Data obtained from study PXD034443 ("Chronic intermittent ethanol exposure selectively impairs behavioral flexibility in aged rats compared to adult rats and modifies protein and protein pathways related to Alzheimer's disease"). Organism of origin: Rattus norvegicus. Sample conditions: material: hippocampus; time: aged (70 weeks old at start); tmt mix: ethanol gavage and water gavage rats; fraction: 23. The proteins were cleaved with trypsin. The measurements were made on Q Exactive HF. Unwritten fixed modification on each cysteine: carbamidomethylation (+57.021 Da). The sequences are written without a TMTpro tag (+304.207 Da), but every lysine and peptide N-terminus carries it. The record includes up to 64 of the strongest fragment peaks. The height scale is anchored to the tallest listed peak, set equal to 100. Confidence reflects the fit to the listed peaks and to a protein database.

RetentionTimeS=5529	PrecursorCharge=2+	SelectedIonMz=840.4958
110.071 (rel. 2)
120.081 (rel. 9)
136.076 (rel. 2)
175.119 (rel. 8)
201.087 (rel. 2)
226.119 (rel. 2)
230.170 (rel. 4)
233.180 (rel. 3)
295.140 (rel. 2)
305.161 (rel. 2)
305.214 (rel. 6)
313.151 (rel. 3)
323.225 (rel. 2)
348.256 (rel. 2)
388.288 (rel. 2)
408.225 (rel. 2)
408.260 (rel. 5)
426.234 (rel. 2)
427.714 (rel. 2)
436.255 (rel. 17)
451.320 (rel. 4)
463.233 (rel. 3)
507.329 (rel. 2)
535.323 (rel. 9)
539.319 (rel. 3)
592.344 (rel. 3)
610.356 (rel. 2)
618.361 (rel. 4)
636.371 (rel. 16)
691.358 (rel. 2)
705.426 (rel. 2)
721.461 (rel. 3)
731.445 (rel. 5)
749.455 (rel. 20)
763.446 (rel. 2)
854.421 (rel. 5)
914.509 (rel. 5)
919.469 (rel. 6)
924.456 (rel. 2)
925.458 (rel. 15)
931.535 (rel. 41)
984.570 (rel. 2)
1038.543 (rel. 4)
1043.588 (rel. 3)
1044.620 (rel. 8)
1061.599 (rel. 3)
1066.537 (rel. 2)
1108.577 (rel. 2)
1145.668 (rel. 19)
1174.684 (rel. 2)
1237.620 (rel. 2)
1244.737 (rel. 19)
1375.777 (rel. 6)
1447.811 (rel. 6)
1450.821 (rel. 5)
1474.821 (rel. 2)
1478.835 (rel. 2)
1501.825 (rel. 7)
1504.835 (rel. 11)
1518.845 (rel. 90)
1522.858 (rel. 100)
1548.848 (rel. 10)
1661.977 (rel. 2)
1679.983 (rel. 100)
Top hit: MVTIPAGSILAFR
Confidence: 0.99
Monoisotopic mass: 1678.9765 Da
Cleavages seen: 8 of 12
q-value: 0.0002
Protein: Gasdermin domain containing 1 (Predicted), isoform CRA_a (Gsdmd, A6HS22)
Protein positions: 206-218
Stretches of unproven order: P5-A6, G7-S8, L10-F12
Marked peaks: {"precursor": 1679.98, "y9": 931.54, "b4": 749.46, "y11": 1145.67, "y12": 1244.74, "b1": 436.26, "b3": 636.37, "b2": 535.32, "immonium F": 120.08, "y10": 1044.62, "y1": 175.12, "whole tag": 305.21, "b4-H2O": 731.45, "y9-NH3": 914.51, "a1": 408.26, "b3-H2O": 618.36, "b8": 1061.60, "a4": 721.46, "int(PAGS)": 313.15, "int(PAGSIL)": 539.32, "b8-H2O": 1043.59, "y2-NH3": 305.16, "a2": 507.33, "y7": 763.45, "int(PAG)": 226.12, "int(PAGSI)": 426.23, "b9": 1174.68}